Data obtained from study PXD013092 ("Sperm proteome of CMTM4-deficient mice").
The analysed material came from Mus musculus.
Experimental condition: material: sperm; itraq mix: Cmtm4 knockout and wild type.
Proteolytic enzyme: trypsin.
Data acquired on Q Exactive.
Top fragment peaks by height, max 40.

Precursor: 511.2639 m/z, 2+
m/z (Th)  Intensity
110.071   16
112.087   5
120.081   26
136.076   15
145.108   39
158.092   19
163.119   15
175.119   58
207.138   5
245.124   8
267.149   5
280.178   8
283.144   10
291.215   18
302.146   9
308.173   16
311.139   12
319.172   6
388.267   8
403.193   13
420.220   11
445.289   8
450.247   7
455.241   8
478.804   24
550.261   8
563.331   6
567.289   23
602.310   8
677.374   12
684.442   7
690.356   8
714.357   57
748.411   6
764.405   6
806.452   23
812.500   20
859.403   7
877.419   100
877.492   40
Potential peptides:
  [iTRAQ4plex]-YFFTGSR	0.99
PTMs: an iTRAQ 4-plex tag on the N-terminus
Chemical formula: C46[13C]3H68N11[15N]O12
Monoisotopic mass: 1020.5151 Da
Precursor mass error: -1.8 ppm
Share of listed intensity explained: 48%
From protein: Elongator complex protein 2 (Elp2, Q91WG4)
Order not shown by the fragments: G5-S6
Explained peaks:
112.087 Imm-R-17
120.081 Imm-F
136.076 Imm-Y
145.108 intact tag
158.092 y1-17
175.119 y1
245.124 y2-17
280.178 a1
302.146 y3-17
308.173 b1
319.172 y3
403.193 y4-17
420.220 y4
455.241 b2
550.261 y5-17
567.289 y5
602.310 b3
714.357 y6